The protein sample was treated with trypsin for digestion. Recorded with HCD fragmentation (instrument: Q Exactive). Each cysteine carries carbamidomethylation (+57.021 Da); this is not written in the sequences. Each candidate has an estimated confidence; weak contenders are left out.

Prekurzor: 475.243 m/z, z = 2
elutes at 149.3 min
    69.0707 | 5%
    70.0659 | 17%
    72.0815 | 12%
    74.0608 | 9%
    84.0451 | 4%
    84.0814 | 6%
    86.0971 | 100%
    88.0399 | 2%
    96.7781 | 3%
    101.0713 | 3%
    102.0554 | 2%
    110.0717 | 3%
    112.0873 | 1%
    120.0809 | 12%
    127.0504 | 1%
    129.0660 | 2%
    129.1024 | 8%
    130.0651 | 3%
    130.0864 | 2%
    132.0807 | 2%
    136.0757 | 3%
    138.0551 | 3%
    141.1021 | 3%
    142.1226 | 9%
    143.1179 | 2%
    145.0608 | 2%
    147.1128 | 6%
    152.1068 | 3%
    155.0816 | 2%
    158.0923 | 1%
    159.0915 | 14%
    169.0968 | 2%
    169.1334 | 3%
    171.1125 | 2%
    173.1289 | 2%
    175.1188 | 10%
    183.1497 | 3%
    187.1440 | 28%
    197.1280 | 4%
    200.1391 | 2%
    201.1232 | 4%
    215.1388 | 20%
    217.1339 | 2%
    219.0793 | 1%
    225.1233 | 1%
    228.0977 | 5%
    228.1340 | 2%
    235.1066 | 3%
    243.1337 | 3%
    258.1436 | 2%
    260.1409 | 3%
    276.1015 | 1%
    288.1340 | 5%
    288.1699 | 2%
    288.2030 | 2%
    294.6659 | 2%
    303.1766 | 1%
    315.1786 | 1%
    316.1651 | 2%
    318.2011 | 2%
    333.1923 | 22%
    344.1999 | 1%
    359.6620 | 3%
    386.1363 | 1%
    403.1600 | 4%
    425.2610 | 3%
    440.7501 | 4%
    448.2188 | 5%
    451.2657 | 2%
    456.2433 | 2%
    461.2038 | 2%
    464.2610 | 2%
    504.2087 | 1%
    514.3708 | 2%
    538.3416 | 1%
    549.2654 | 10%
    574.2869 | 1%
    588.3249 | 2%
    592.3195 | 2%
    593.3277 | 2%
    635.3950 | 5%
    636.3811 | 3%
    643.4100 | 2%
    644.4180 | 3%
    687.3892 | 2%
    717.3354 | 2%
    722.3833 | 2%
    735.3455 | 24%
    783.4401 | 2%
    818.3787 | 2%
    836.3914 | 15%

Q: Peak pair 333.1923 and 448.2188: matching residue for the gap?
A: That is a gap of 115.0265, so it matches aspartate (D) (residue mass 115.0269).

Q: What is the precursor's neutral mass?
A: The calculation (m/z − 1.00728) × 2 returns 948.471 Da.

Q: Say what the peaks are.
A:
m/z 74.0608: imm T
m/z 84.0814: imm K-NH3
m/z 86.0971: imm L/I
m/z 88.0399: imm D
m/z 129.1024: y1-H2O
m/z 130.0864: y1-NH3
m/z 147.1128: y1
m/z 159.0915: imm W
m/z 187.1440: a2
m/z 197.1280: b2-H2O
m/z 215.1388: b2
m/z 260.1409: internal-TW-CO
m/z 288.1340: internal-TW
m/z 315.1786: y2-H2O
m/z 316.1651: y2-NH3
m/z 333.1923: y2
m/z 359.6620: y5-NH3(2+)
m/z 403.1600: internal-WTD
m/z 448.2188: y3
m/z 504.2087: internal-TWTD
m/z 549.2654: y4
m/z 717.3354: y5-H2O
m/z 735.3455: y5
m/z 818.3787: y6-H2O
m/z 836.3914: y6

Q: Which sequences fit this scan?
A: ITWTDWK [99%]

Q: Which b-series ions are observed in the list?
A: b2.

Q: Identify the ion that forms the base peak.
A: m/z 86.0971 is due to imm L/I, that is, the immonium ion of leucine or isoleucine.